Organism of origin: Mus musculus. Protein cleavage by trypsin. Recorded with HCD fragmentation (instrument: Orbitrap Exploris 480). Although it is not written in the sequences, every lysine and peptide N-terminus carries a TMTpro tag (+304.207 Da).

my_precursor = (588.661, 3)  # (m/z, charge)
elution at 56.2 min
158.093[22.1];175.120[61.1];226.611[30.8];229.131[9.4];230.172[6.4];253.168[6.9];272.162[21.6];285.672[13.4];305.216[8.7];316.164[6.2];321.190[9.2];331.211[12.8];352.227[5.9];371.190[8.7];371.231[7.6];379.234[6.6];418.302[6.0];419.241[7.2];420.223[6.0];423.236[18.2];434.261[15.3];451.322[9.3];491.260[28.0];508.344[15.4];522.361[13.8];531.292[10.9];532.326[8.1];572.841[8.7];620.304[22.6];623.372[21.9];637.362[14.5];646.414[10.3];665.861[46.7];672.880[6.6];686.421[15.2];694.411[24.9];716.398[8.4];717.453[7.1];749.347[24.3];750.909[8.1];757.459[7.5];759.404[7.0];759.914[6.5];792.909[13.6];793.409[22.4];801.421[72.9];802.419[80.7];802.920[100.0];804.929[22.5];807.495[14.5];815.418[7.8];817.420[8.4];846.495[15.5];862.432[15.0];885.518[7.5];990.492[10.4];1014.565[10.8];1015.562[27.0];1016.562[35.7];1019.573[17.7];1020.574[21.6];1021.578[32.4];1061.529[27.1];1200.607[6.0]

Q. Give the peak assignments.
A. 175.120 y1+, 420.223 y4+, 491.260 y5+, 620.304 y6+, 749.347 y7+, 862.432 y8+, 990.492 y9+, 1061.529 y10+, 665.861 y12++, 434.261 b1+, 352.227 b3++, 572.841 b7++, 637.362 b8++, 672.880 b9++, 716.398 b10++, 759.914 b11++, 158.093 y1-NH3+, 229.131 y2-NH3+, 316.164 y3-NH3+, 1200.607 y11-NH3+, 686.421 b3-NH3+, 757.459 b4-NH3+, 379.234 b4-NH3++, 885.518 b5-NH3+, 750.909 b11-H2O++, 305.216 cleaved tag

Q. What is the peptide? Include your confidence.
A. ELRAQLEEASSAR
How sure: confident, 99%
Could also be: nothing close

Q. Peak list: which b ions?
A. b1, b3, b7, b8, b9, b10 and b11.

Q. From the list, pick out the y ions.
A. y1, y4, y5, y6, y7, y8, y9, y10 and y12.

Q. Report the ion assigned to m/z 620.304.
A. The ion observed at m/z 620.304 is y6+. It represents the last 6 residues (EASSAR), charge 1+.